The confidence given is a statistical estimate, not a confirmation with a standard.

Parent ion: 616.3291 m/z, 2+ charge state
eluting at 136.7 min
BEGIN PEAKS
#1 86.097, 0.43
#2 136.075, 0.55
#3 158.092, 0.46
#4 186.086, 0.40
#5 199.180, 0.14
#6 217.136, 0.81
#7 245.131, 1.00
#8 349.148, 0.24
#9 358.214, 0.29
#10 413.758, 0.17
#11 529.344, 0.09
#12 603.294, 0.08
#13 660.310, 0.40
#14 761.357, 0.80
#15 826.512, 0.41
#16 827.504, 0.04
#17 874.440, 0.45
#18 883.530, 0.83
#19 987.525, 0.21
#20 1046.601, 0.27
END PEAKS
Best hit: MLIITGPNMGGK (probable, 90%)
Modified residues: none
Chemical formula: C53H94N14O15S2
Error: -2.3 ppm
Bond coverage: 5 of 11
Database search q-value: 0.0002
Protein: DNA mismatch repair protein MutS (mutS, Q88ME7)
Residues: 608-619
Protein's organism: Pseudomonas putida
Measured neutral mass: 1230.644 Da
Order taken from the database: M1-L2, P7-K12
Peak labels:
245.131  b2
217.136  a2
761.357  y8
874.440  y9
86.097  Imm-L/I
660.310  y7
358.214  b3
987.525  y10
603.294  y6
Further peaks fit a co-eluting peptide: NAYGPTVLQLR (2+, m/z 616.34): b2 186.086, b3 349.148, y4 529.344, y7 826.512, y8 883.530, y9 1046.601

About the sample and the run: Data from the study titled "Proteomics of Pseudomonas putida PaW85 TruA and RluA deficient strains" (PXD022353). Source organism: Pseudomonas putida KT2440. Recorded for this sample: strain: PaW85 (KT2440 isogenic); material: whole cells; genotype: wild type; medium: M9 glucose + casamino acids; time: mid-log phase. For digestion, trypsin was used. Recorded on LTQ Orbitrap XL.